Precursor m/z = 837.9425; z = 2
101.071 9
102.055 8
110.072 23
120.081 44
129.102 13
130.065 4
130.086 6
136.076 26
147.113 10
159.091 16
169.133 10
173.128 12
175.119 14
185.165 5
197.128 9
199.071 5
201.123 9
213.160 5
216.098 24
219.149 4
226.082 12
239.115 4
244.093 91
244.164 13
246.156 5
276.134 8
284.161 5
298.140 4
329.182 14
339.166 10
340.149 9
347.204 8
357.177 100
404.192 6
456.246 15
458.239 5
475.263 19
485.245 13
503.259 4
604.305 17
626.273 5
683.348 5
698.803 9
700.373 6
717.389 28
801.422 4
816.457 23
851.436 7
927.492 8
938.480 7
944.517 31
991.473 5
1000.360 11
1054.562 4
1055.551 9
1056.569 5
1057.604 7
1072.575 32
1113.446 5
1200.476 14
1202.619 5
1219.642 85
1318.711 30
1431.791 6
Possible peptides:
#1 NELVFQQVLEQTAR (very strong)
Theoretical neutral mass: 1673.8737 Da
Precursor error: -1.9 ppm
Intensity explained: 72%
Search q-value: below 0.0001
Peak annotations:
357.177  b3
244.093  b2
1219.642  y10
120.081  imm(F)
1072.575  y9
944.517  y8
1318.711  y11
717.389  y6
216.098  a2
816.457  y7
475.263  y4
604.305  y5
456.246  b4
175.119  y1
329.182  a3
226.082  b2-18
339.166  b3-18
340.149  b3-17
101.071  imm(Q)
1055.551  y9-17
276.134  internal FQ
102.055  imm(E)
347.204  y3
927.492  y8-17
1431.791  y12
404.192  internal FQQ
246.156  y2
185.165  internal LV-28
213.160  internal LV
1202.619  y10-17
458.239  y4-17
503.259  internal VFQQ
1054.562  b9-17

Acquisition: In terms of species, the sample is from Drosophila melanogaster. Digested with trypsin. How were the spectra acquired? On Q Exactive, using HCD.